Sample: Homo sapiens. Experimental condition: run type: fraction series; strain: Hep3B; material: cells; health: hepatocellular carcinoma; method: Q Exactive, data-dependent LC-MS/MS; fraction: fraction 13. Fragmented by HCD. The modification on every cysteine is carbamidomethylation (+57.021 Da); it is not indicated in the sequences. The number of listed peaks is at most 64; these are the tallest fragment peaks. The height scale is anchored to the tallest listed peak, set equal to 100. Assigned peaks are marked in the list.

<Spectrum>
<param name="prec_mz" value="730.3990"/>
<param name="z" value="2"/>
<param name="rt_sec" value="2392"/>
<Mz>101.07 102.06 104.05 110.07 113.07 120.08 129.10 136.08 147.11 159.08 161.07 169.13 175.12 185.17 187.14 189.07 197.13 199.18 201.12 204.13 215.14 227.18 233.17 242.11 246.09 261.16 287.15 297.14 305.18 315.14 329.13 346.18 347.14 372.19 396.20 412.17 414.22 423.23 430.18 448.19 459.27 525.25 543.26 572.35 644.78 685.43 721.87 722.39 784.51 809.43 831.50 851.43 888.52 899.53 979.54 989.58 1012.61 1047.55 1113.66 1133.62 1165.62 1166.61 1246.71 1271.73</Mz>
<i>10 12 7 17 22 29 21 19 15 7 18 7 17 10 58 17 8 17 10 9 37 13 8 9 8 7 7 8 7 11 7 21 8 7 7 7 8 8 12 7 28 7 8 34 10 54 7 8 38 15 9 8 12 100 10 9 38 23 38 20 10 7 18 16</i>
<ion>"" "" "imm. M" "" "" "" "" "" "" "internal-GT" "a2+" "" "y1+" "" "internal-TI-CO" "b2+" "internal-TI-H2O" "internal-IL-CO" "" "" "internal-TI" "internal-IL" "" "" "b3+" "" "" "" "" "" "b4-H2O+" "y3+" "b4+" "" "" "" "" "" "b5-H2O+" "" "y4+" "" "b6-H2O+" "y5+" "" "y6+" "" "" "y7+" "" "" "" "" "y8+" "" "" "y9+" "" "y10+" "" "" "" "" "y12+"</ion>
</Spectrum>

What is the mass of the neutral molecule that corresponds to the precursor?
The value is 1458.783 Da, the product of (m/z − 1.00728) and 2.

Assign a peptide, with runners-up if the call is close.
GMGTTIDVILINGR
Confidence: 0.99
Other contenders: nothing close

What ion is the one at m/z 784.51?
The peak at m/z 784.51 belongs to y7+, i.e. the last 7 residues (VILINGR), charge 1+.

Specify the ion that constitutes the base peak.
You are looking at y8+ at m/z 899.53, which corresponds to the last 8 residues (DVILINGR), charge 1+.

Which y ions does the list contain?
y1, y3, y4, y5, y6, y7, y8, y9, y10 and y12.

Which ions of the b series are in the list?
b2, b3 and b4.